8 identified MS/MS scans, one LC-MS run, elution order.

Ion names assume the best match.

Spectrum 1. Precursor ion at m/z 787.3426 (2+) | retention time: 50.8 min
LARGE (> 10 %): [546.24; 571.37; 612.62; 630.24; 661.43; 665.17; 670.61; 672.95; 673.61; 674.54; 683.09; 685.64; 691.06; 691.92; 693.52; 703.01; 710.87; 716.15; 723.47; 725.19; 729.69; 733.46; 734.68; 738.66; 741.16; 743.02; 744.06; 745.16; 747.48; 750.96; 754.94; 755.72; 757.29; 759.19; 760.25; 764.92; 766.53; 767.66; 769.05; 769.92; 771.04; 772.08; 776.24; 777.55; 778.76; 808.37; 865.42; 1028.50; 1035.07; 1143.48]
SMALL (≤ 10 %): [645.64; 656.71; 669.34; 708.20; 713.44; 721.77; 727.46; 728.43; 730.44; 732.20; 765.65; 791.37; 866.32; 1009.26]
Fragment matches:
669.34	y5
766.53	y6
865.42	y7
1028.50	y8
1143.48	y9
546.24	b5
808.37	b7
767.66	y6 13C
866.32	y7 13C
Top candidate: DESVDYVPM(ox)LDM(ox)K
Posterior probability: 99%

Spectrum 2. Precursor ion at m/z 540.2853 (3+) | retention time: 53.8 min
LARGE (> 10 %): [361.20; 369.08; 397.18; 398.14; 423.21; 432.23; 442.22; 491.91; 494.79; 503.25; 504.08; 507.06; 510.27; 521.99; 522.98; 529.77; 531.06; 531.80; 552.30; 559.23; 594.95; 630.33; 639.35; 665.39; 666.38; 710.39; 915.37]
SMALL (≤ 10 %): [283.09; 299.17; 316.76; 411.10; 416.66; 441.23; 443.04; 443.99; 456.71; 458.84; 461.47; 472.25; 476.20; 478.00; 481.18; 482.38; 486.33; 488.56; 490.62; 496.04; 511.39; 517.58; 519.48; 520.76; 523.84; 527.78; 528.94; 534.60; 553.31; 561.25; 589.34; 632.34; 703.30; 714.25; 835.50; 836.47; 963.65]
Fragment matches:
835.50	y8
531.06	y11 2+
630.33	b7
529.77	b12 2+
559.23	b6 or y12 2+
Top candidate: LSSLTGAPGTTAVSSNR
Posterior probability: 90%

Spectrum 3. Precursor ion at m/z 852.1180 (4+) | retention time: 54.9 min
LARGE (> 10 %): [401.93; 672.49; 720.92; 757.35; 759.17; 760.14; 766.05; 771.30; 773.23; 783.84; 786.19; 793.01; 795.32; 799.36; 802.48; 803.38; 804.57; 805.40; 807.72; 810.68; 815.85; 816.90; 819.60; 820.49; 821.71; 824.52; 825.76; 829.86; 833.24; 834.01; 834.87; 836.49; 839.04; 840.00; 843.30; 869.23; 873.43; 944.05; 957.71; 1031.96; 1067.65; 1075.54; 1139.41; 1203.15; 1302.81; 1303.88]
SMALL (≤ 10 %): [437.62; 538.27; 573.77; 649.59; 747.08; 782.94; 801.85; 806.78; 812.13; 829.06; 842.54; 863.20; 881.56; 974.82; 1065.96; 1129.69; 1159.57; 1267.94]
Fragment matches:
802.48	y7
401.93	y7 2+
873.43	y8
437.62	y8 2+
974.82	y17 2+
1031.96	y18 2+
1067.65	y19 2+
881.56	b8
672.49	b12 2+
1203.15	b21 2+
1302.81	b23 2+
1139.41	b10-H2O
803.38	y7 13C
Top candidate: TDHVALEDEM(ox)DADPSFHDSFEQAPPEFQGK
Posterior probability: 90%

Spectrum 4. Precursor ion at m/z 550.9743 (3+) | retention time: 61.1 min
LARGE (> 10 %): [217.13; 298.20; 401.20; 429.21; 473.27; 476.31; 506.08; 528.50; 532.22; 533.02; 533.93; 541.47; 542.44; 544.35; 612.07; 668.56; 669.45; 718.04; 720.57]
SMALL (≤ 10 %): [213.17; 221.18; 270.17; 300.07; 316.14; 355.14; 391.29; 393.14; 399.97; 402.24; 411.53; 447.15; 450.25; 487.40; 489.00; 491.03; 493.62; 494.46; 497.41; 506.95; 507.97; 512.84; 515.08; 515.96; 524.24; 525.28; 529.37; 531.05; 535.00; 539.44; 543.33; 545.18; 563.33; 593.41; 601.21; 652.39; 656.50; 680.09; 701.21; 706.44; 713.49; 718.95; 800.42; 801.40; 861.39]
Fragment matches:
612.07	y12 2+
668.56	y13 2+
718.04	y14 2+
217.13	b2
316.14	b3
429.21	b4
391.29	b8 2+
298.20	b3-H2O
401.20	a4
Top candidate: DTVLPAALGHIDTLSK
Posterior probability: 90%

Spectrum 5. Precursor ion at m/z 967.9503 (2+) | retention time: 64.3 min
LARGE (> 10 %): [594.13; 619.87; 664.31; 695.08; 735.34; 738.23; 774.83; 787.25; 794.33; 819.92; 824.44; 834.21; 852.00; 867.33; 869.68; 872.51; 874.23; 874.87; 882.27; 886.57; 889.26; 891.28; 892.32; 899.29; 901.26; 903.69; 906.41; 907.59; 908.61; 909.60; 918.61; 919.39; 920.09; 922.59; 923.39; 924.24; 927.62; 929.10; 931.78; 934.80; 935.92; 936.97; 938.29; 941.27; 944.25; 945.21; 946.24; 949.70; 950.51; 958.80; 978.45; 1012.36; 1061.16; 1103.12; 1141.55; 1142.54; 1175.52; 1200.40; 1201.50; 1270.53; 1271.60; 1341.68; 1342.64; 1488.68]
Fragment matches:
664.31	y5
735.34	y6
978.45	y8
1141.55	y9
1270.53	y10
1341.68	y11
1488.68	y12
594.13	b5
794.33	b7
1200.40	b10
958.80	precursor-H2O 2+
1142.54	y9 13C
1201.50	b10 13C
1271.60	y10 13C
1342.64	y11 13C
Top candidate: FVEAM(ox)AEYNEAQTLFR
Posterior probability: 90%

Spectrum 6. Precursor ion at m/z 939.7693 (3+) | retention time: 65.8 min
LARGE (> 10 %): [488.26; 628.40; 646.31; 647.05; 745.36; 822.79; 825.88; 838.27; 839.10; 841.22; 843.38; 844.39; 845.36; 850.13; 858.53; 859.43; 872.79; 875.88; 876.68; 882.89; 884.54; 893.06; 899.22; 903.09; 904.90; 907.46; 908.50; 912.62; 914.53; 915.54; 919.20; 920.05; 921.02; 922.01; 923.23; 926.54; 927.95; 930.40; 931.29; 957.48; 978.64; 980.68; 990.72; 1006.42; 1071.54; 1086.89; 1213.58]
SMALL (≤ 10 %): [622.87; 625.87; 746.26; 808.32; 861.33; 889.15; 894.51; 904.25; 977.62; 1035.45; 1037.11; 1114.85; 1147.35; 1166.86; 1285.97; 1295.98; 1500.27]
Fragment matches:
488.26	y4
646.31	y6
745.36	y7
858.53	y8
957.48	y9
926.54	b9
980.68	b18 2+
1037.11	b19 2+
1086.89	b20 2+
889.15	y16-H2O 2+
908.50	b9-H2O
922.01	b17-H2O 2+
746.26	y7 13C
859.43	y8 13C
Top candidate: VVDNGLQLSPEDDETTM(ox)VLVGTAHNM(ox)
Posterior probability: 90%

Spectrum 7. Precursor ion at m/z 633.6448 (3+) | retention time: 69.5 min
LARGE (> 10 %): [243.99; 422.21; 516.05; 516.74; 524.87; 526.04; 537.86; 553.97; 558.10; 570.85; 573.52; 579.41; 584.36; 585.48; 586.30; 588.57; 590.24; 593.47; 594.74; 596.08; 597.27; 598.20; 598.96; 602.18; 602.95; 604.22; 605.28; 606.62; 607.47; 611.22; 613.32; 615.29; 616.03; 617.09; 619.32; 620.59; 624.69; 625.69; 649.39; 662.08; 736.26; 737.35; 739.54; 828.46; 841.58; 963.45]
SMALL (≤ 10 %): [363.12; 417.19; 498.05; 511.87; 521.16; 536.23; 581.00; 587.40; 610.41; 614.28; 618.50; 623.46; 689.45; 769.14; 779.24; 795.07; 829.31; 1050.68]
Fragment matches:
422.21	y4
649.39	y6
736.26	y7
828.46	y16 2+
243.99	b2
963.45	b9
526.04	b10 2+
739.54	b14 2+
841.58	b16 2+
573.52	b11-H2O 2+
737.35	y7 13C
Top candidate: DQGSFTEVVSISNLGM(ox)AK
Posterior probability: 90%

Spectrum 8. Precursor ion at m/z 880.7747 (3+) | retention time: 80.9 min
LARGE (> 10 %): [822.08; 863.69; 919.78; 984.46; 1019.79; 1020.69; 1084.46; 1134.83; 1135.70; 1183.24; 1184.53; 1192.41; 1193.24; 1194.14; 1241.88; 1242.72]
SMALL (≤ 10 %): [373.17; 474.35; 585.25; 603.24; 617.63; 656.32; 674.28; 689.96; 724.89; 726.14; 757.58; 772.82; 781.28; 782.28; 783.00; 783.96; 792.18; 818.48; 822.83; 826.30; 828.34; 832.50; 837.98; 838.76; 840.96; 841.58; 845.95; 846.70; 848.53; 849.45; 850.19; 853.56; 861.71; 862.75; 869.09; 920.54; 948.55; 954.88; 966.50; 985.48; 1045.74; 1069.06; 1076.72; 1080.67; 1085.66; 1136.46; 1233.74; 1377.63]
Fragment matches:
781.28	y7
724.89	y13 2+
837.98	y15 2+
919.78	y16 2+
984.46	y17 2+
1019.79	y18 2+
1084.46	y19 2+
1134.83	y20 2+
1241.88	y22 2+
373.17	b4
603.24	b6
674.28	b7
1233.74	b23 2+
1183.24	y21-H2O 2+
822.08	y22-H2O 3+
585.25	b6-H2O
1192.41	b11 or y21 2+
Top candidate: TGVDTEAEYIIVDLDKPAETTGFR
Posterior probability: 99%

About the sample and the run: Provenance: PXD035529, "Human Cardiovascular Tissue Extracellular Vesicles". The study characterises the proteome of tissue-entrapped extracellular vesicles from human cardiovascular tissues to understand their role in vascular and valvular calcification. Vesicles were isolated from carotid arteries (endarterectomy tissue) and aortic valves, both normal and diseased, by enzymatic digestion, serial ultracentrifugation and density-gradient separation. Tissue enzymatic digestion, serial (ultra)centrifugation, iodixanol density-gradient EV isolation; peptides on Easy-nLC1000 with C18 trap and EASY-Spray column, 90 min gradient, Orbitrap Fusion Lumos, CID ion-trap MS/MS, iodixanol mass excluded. Experimental condition: organism: Homo sapiens; material: carotid artery tissue extracellular vesicles. The sample was digested using trypsin. Acquisition: CID on Orbitrap Fusion Lumos. Fragment masses are of low resolution, good to about 0.5 m/z.